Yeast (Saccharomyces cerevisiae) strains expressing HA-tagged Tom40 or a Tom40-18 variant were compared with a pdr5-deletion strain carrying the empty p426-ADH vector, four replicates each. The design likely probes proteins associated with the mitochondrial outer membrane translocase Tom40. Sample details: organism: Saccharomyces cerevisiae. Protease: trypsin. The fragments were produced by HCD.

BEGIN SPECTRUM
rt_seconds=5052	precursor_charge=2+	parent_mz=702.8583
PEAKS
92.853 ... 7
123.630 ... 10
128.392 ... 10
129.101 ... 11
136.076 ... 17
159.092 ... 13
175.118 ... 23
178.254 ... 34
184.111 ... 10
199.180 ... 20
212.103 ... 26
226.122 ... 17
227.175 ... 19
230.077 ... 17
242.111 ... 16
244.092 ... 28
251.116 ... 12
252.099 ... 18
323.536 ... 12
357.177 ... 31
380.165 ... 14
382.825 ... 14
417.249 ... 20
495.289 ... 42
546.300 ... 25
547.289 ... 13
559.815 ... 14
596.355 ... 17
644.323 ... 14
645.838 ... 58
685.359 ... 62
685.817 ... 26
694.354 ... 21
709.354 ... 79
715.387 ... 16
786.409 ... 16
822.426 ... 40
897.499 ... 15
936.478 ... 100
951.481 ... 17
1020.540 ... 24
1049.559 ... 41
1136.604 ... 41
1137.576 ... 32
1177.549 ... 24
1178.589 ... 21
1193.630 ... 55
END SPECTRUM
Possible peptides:
* NPGSINIYEIER [very strong]
Mods: none
Error: -1.7 ppm
Backbone bonds with an ion: 9 of 11
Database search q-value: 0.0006
Measured neutral mass: 1403.702 Da
Stretches of unproven order: Y8-E9, I10-E11
Assignments:
m/z 136.076: imm Y
m/z 175.118: y_1
m/z 184.111: a_2
m/z 212.103: b_2
m/z 242.111: PGS internal
m/z 251.116: b_3-H2O
m/z 252.099: b_3-NH3
m/z 417.249: y_3
m/z 645.838: y_11 2+
m/z 694.354: p-NH3 2+
m/z 709.354: y_5
m/z 822.426: y_6
m/z 936.478: y_7
m/z 1049.559: y_8
m/z 1136.604: y_9
m/z 1193.630: y_10